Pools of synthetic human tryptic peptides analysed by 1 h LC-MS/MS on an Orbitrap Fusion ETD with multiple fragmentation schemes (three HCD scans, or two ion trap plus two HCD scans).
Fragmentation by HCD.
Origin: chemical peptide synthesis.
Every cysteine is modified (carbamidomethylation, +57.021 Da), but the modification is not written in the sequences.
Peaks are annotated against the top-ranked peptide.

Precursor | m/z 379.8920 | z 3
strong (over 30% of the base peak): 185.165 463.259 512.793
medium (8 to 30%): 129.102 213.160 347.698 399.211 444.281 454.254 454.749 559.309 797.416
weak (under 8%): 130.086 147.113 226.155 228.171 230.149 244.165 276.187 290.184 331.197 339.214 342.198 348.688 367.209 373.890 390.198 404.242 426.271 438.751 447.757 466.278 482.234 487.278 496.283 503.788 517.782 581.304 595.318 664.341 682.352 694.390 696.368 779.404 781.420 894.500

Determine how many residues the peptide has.
10 amino acid residues.

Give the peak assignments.
147.113 = y1 +K; 244.165 = y2 +P; 331.197 = y3 +S; 444.281 = y4 +L; 559.309 = y5 +D; 696.368 = y6 +H; 348.688 = y6(2+); 797.416 = y7 +T; 399.211 = y7(2+); 463.259 = y8(2+) +K; 512.793 = y9(2+) +V; 342.198 = y9(3+); 213.160 = b2 +LV; 290.184 = b5(2+) +KTH; 694.390 = b6 +D; 347.698 = b6(2+); 404.242 = b7(2+) +L; 894.500 = b8 +S; 447.757 = b8(2+); 496.283 = b9(2+) +P; 129.102 = y1-H2O; 130.086 = y1-NH3; 226.155 = y2-H2O; 426.271 = y4-H2O; 779.404 = y7-H2O; 454.254 = y8-H2O(2+); 454.749 = y8-NH3(2+); 503.788 = y9-H2O(2+); 438.751 = b8-H2O(2+); 487.278 = b9-H2O(2+); 185.165 = a2; 373.890 = parent-H2O(3+); 228.171 = internal VK; 230.149 = internal KT; 367.209 = internal KTH; 466.278 = internal VKTH; 482.234 = internal KTHD

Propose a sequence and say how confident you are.
LVKTHDLSPK - confident